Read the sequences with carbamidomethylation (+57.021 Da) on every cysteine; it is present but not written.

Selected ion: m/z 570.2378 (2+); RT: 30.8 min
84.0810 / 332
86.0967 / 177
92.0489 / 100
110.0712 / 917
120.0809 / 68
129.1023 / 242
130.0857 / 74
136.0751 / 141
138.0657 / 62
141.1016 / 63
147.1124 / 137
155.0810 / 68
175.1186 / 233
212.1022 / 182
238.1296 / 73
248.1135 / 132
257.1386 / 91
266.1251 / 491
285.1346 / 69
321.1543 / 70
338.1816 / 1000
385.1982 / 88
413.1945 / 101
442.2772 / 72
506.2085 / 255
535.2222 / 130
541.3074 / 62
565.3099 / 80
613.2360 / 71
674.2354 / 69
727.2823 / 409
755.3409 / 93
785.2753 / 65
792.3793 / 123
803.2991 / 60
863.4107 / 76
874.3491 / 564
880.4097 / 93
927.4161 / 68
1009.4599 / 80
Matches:
#1 AGHFNCDYR (99%)
Theoretical neutral mass: 1138.4614 Da | Bonds covered: 6 of 8 | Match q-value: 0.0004 | Precursor neutral mass: 1138.461 Da | Order taken from the database: A1-G2, C6-D7
Assigned peaks: imm(H) = 110.0712 | imm(F) = 120.0809 | imm(Y) = 136.0751 | y1 = 175.1186 | a3 = 238.1296 | b3-H2O = 248.1135 | int(HF-CO) = 257.1386 | b3 = 266.1251 | int(HF) = 285.1346 | y2-NH3 = 321.1543 | y2 = 338.1816 | a4 = 385.1982 | b4 = 413.1945 | y7++ = 506.2085 | y4 = 613.2360 | y5 = 727.2823 | y6 = 874.3491

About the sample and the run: Sample conditions: organism: bacterioplankton community (unclassified bacteria); material: seawater, 0.2-3 µm filter fraction (free-living bacteria); setting: coastal North Sea, 1 m depth, spring phytoplankton bloom; time: sampling day 7; time of day: 9 pm (late); fraction: gel slice 19. For digestion, trypsin was used. Run on Q Exactive, fragmented with HCD.